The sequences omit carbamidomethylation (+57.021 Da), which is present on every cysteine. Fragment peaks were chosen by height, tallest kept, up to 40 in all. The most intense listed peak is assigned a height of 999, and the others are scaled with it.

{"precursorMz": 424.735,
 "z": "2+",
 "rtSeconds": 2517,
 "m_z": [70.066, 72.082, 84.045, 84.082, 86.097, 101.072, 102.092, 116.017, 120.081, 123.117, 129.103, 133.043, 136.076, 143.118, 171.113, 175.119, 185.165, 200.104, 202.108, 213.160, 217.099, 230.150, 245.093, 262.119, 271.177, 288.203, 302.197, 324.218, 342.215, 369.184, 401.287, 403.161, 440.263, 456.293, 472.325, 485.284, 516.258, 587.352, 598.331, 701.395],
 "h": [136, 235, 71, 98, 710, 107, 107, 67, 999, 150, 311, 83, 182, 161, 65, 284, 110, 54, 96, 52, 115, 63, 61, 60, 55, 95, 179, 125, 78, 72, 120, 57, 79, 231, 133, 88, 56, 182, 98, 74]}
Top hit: FNDAIIR (confidence 99%)
Modified residues: none | Chemical formula: C38H61N11O11 | Bond coverage: 6 of 6 | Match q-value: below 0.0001 | Observed mass: 847.455 Da
Peak assignments:
| m/z | ion |
|---|---|
| 175.119 | y1 |
| 288.203 | y2 |
| 401.287 | y3 |
| 472.325 | y4 |
| 587.352 | y5 |
| 701.395 | y6 |
| 262.119 | b2 |
| 271.177 | y2-NH3 |
| 245.093 | b2-NH3 |
| 86.097 | L/I immonium |
| 120.081 | F immonium |

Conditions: Protease used: trypsin. How were the spectra acquired? On Q Exactive HF-X, using HCD.